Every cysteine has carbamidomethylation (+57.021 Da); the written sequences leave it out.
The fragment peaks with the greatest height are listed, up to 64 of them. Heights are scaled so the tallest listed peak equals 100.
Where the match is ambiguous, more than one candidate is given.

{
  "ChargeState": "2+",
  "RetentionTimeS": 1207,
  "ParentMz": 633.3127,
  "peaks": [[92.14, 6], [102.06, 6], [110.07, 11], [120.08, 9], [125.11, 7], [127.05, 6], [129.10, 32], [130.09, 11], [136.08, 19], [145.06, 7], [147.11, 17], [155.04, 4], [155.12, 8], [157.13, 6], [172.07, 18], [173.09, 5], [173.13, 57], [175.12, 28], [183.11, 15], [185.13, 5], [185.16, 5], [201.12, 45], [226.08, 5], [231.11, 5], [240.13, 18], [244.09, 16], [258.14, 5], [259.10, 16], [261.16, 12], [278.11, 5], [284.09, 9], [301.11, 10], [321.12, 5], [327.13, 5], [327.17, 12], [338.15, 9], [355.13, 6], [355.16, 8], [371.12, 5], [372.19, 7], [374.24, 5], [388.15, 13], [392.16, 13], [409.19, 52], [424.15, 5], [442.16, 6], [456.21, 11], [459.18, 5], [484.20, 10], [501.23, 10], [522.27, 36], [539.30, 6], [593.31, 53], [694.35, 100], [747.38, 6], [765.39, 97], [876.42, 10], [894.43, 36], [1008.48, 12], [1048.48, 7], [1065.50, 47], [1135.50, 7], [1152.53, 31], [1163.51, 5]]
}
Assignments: 102.06 (immonium E); 127.05 (int(SG-H2O)); 145.06 (int(SG)); 157.13 (int(AI-CO)); 172.07 (int(GN)); 173.09 (int(AT)); 173.13 (a2); 175.12 (y1); 183.11 (b2-H2O); 185.13 (int(AI)); 201.12 (b2); 226.08 (int(NE-H2O)); 240.13 (b3-H2O); 244.09 (int(NE)); 258.14 (b3); 259.10 (int(SGN)); 301.11 (int(GNE)); 321.12 (y2-NH3); 338.15 (y2); 355.16 (b4-NH3); 372.19 (b4); 388.15 (int(SGNE)); 392.16 (y3-NH3); 409.19 (y3); 484.20 (b5-NH3); 501.23 (b5); 522.27 (y4); 593.31 (y5); 694.35 (y6); 747.38 (y7-H2O); 765.39 (y7); 876.42 (y8-H2O); 894.43 (y8); 1008.48 (y9); 1048.48 (y10-NH3); 1065.50 (y10); 1135.50 (y11-NH3); 1152.53 (y11)
Peptide: LSGNEATAIAM[+31.9898]R
ID confidence: 90%
Formula: C50H88N16O20S; Precursor mass error: +2.1 ppm; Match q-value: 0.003; Source protein: Pyruvate flavodoxin/ferredoxin oxidoreductase domain protein (Cthe_2392, A3DI15); Residues whose order the peaks leave open: none

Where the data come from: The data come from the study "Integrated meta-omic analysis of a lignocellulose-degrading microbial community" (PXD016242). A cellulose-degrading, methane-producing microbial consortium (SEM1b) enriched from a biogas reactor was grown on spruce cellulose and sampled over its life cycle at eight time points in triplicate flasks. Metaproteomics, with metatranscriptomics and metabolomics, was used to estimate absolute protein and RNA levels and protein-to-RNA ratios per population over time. Cells separated from substrate by centrifugation, bead-beating lysis, SDS-PAGE with each lane cut into 16 slices, in-gel trypsin digestion, C18 desalting; nanoLC-MS/MS on Q Exactive, 90 min gradient, data-dependent top-10, label-free quantification. Conditions of this sample: organism: SEM1b microbial consortium (Ruminiclostridium thermocellum, Coprothermobacter proteolyticus, Methanothermobacter thermautotrophicus and others); material: cells from culture; medium: spruce cellulose medium; time: 23 h. Digestion protease: trypsin. Tandem mass spectra were obtained on Q Exactive by means of HCD fragmentation.